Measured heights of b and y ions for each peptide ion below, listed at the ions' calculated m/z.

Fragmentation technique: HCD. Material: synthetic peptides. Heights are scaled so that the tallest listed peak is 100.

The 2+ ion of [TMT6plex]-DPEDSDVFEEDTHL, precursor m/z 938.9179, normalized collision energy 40
269.161 51 y2
345.197 100 b1
370.208 8 y3
442.250 4 b2
485.235 2 y4
571.292 16 b3
596.262 2 y10²⁺
686.319 41 b4
773.352 6 b5
888.378 93 b6
987.447 23 b7
1134.515 6 b8
1263.558 3 b9
1392.600 1 b10
1507.627 3 b11

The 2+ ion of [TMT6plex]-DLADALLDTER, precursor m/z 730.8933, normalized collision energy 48
175.119 100 y1
304.162 14 y2
345.197 97 b1
405.209 71 y3
458.281 24 b2
520.236 6 y4
529.318 14 b3
633.320 2 y5
644.345 91 b4
715.382 40 b5
746.404 2 y6
817.441 16 y7
828.466 11 b6
932.468 2 y8
1003.505 2 y9
1056.578 2 b8
1116.589 4 y10

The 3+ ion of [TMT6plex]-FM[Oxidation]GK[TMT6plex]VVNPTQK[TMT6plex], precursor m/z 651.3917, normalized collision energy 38
303.195 2 y3²⁺
351.721 19 y4²⁺
376.276 51 y1
377.239 24 b1
408.742 1 y5²⁺
469.780 12 b4²⁺
504.334 38 y2
519.315 24 b5²⁺
524.274 4 b2
568.849 21 b6²⁺
581.295 2 b3
605.382 24 y3
625.870 41 b7²⁺
674.397 3 b8²⁺
686.440 4 y8²⁺
702.435 100 y4
714.951 18 y9²⁺
724.920 3 b9²⁺
788.468 5 y10²⁺
816.478 49 y5
915.546 21 y6
1014.615 6 y7
1037.622 2 b5
1136.690 2 b6
1250.733 2 b7
1575.929 3 y10
1576.892 4 b10

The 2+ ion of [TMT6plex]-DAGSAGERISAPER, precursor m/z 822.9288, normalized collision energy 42
175.119 100 y1
304.162 5 y2
345.197 56 b1
401.214 21 y3
414.738 4 y7²⁺
416.234 10 b2
472.251 9 y4
473.256 16 b3
487.249 9 b8²⁺
559.283 18 y5
560.288 24 b4
615.315 4 y12²⁺
622.825 5 b11²⁺
631.325 17 b5
650.834 61 y13²⁺
672.367 17 y6
688.346 13 b6
735.873 19 b13²⁺
817.389 18 b7
973.490 5 b8
1470.739 5 b13

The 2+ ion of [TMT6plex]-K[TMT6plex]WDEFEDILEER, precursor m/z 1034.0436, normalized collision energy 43
175.119 100 y1
304.162 81 y2
433.204 13 y3
546.288 13 y4
587.428 30 b1
647.348 11 b6²⁺
659.372 98 y5
704.861 74 b7²⁺
773.507 4 b2
774.399 15 y6
888.534 34 b3
1017.577 11 b4
1050.510 9 y8
1179.553 29 y9
1294.580 4 y10
1408.715 24 b7

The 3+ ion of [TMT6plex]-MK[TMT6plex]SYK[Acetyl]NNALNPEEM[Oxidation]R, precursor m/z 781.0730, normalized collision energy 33
175.119 27 y1
322.154 19 y2
339.150 5 y5²⁺
359.738 8 b2²⁺
361.211 8 b1
396.171 2 y6²⁺
403.254 13 b3²⁺
451.197 11 y3
484.786 20 b4²⁺
569.838 42 b5²⁺
580.240 2 y4
626.860 38 b6²⁺
677.292 26 y5
683.881 81 b7²⁺
718.469 3 b2
719.400 100 b8²⁺
775.942 30 b9²⁺
791.335 17 y6
805.501 5 b3
832.963 48 b10²⁺
904.419 11 y7
946.011 5 b12²⁺
968.564 4 b4
975.456 5 y8
1010.532 4 b13²⁺
1084.050 3 b14²⁺
1089.499 4 y9
1138.669 3 b5
1203.542 2 y10
1252.712 2 b6

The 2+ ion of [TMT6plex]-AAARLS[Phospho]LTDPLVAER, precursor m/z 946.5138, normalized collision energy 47
175.119 67 y1
301.207 34 b1
304.162 7 y2
372.244 33 b2
375.199 8 y3
443.282 24 b3
474.267 5 y4
587.351 3 y5
599.383 14 b4
684.404 100 y6
712.467 2 b5

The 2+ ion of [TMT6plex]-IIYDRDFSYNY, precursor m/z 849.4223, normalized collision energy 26
182.081 4 y1
296.124 16 y2
343.254 51 b1
445.768 5 b5²⁺
456.338 23 b2
459.187 4 y3
503.282 50 b6²⁺
546.219 2 y4
576.816 10 b7²⁺
619.402 6 b3
620.332 10 b8²⁺
701.864 24 b9²⁺
734.429 47 b4
758.885 100 b10²⁺
890.530 2 b5
964.416 38 y7
1005.557 6 b6
1079.443 6 y8
1152.625 2 b7
1239.657 3 b8
1242.506 18 y9
1355.590 41 y10
1402.720 7 b9
1516.763 2 b10

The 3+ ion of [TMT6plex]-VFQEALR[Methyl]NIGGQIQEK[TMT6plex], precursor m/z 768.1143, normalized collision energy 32
329.239 70 b1
376.276 61 y1
476.307 14 b2
505.318 34 y2
544.327 21 b7²⁺
601.348 12 b8²⁺
604.366 11 b3
608.348 9 y9²⁺
633.377 61 y3
657.890 15 b9²⁺
686.401 10 b10²⁺
714.912 7 b11²⁺
733.408 34 b4
746.461 33 y4
749.949 8 y11²⁺
778.941 37 b12²⁺
785.467 60 y12²⁺
804.445 32 b5
835.483 36 b13²⁺
849.989 14 y13²⁺
874.520 7 y5
899.512 26 b14²⁺
914.018 19 y14²⁺
917.529 31 b6
931.541 13 y6
964.034 28 b15²⁺
987.552 93 y15²⁺
988.562 100 y7
1101.646 13 y8
1215.689 15 y9

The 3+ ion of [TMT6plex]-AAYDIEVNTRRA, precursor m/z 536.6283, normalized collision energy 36
246.156 4 y2
252.156 3 y4²⁺
301.207 9 b1
358.712 36 y6²⁺
372.244 14 b2
423.233 4 y7²⁺
479.775 76 y8²⁺
535.308 13 b3
618.820 3 y10²⁺
650.335 100 b4
654.339 9 y11²⁺
681.864 3 b10²⁺
763.419 15 b5
892.461 19 b6

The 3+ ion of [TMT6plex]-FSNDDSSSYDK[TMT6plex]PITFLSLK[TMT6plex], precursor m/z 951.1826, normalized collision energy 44
376.276 100 y1
377.239 58 b1
464.271 24 b2
489.360 36 y2
576.392 55 y3
578.314 19 b3
689.476 25 y4
693.341 56 b4
808.367 82 b5
836.544 14 y5
852.909 10 b11²⁺
937.592 19 y6
982.432 17 b7
1050.676 7 y7
1069.464 11 b8
1147.729 17 y8
1232.527 6 b9
1347.554 49 b10